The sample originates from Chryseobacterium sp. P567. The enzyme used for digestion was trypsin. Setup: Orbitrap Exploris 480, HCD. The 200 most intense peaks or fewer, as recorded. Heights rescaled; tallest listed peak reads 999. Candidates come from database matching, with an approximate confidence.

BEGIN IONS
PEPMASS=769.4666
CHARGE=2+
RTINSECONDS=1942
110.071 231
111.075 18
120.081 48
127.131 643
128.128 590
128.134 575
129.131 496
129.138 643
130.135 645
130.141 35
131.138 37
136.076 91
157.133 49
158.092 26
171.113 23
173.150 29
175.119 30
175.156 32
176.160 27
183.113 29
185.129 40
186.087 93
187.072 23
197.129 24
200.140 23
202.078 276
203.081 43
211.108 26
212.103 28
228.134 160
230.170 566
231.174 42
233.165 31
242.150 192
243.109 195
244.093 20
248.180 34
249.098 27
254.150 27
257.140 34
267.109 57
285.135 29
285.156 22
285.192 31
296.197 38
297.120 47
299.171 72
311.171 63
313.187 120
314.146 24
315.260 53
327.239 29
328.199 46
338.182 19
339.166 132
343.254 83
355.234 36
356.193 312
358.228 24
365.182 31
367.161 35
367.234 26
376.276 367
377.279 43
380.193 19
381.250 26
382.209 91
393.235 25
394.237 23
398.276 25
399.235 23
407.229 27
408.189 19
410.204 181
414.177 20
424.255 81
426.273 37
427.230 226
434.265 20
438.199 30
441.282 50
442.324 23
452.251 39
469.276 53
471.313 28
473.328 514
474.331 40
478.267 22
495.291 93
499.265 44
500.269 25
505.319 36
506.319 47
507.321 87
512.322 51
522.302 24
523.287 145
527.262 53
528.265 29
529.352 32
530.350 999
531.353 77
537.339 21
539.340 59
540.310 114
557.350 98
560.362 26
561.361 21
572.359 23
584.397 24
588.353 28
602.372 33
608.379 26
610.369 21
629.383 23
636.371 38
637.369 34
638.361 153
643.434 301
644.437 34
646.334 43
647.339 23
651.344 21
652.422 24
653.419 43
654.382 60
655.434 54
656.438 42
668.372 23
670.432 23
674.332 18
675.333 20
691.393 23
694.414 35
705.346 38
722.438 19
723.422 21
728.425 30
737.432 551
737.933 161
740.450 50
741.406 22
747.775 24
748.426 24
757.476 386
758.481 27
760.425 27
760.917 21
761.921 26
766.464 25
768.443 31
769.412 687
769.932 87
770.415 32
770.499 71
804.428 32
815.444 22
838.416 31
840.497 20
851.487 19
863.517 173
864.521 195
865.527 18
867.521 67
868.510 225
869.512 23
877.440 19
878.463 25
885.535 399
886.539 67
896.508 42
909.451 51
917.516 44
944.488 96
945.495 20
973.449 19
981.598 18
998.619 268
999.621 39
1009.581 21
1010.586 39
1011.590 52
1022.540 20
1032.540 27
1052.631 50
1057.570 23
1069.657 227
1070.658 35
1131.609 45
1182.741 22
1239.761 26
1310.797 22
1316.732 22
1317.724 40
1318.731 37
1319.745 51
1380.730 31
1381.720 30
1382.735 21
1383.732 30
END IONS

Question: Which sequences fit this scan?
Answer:
1) INAGLAIQNLGPK[TMT6plex]: firm, 99%

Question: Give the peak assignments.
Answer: 127.131 (reporter ion), 128.128 (reporter ion), 128.134 (reporter ion), 129.131 (reporter ion), 129.138 (reporter ion), 130.135 (reporter ion), 130.141 (reporter ion), 131.138 (reporter ion), 157.133 (internal LA-CO), 158.092 (internal NA-CO), 171.113 (internal GL), 185.129 (internal LA), 186.087 (internal NA), 200.140 (a2), 211.108 (b2-NH3), 228.134 (b2), 230.170 (cleaved tag), 231.174 (cleaved tag iso1), 242.150 (internal IQ), 243.109 (internal QN), 285.156 (internal NLG), 299.171 (b3), 313.187 (internal AIQ), 328.199 (a4), 338.182 (b4-H2O), 339.166 (b4-NH3), 355.234 (internal GLAI), 356.193 (b4), 376.276 (y1), 377.279 (y1 iso1), 382.209 (internal NLGP), 426.273 (internal LAIQ), 427.230 (internal AIQN), 441.282 (a5), 452.251 (b5-NH3), 469.276 (b5), 473.328 (y2), 474.331 (y2 iso1), 512.322 (a6), 522.302 (b6-H2O), 523.287 (b6-NH3), 530.350 (y3), 531.353 (y3 iso1), 540.310 (b6), 636.371 (b7-NH3), 643.434 (y4), 644.437 (y4 iso1), 740.450 (y5-NH3), 757.476 (y5), 758.481 (y5 iso1), 868.510 (y6-NH3), 869.512 (y6-NH3 iso1), 885.535 (y6), 886.539 (y6 iso1), 981.598 (y7-NH3), 998.619 (y7), 999.621 (y7 iso1), 1052.631 (y8-NH3), 1069.657 (y8), 1070.658 (y8 iso1), 1182.741 (y9), 1239.761 (y10), 1310.797 (y11)

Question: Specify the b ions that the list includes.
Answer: b2, b3, b4, b5 and b6.

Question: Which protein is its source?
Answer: Type IX secretion system outer membrane channel protein PorV (porV, A0A411DIV8, Chryseobacterium indologenes), residues 211 to 223.